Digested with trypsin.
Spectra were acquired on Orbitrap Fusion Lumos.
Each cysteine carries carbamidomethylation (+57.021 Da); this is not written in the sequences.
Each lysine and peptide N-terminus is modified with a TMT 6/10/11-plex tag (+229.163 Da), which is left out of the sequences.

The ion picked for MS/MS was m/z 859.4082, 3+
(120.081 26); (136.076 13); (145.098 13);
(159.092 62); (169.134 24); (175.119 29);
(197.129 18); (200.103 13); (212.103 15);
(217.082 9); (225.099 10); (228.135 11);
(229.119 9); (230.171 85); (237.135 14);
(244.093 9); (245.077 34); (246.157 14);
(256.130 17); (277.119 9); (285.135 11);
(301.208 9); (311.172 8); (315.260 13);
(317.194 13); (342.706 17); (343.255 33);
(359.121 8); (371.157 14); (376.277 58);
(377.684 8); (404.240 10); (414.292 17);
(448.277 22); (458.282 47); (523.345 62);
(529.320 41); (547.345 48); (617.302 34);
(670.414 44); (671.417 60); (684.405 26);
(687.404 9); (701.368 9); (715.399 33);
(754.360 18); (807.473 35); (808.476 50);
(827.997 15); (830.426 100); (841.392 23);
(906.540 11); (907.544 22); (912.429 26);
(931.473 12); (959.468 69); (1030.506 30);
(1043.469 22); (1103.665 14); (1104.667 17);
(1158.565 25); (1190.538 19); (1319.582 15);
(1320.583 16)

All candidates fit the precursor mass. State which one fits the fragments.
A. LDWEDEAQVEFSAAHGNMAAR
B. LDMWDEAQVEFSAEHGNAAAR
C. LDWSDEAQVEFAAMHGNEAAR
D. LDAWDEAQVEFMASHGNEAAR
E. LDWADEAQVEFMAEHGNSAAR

D (LDAWDEAQVEFMASHGNEAAR).

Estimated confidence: 0.99
Identified fragments:
* 830.426 = b5
* 230.171 = intact tag
* 959.468 = b6
* 159.092 = imm W
* 458.282 = b2
* 529.320 = b3
* 245.077 = int DE
* 617.302 = y6
* 343.255 = b1
* 715.399 = b4
* 1030.506 = b7
* 175.119 = y1
* 120.081 = imm F
* 912.429 = y9
* 1158.565 = b8
* 841.392 = y8
* 1043.469 = y10
* 1190.538 = y11
* 754.360 = y7
* 1320.583 = y12 iso1
* 1319.582 = y12
* 246.157 = y2
* 200.103 = int AQ
* 315.260 = a1
* 317.194 = y3
* 931.473 = a6
* 228.135 = int QV
* 225.099 = int SH
* 277.119 = int EF
* 687.404 = a4
* 229.119 = int VE
* 217.082 = int DE-CO
* 244.093 = int NE
* 377.684 = y7 2+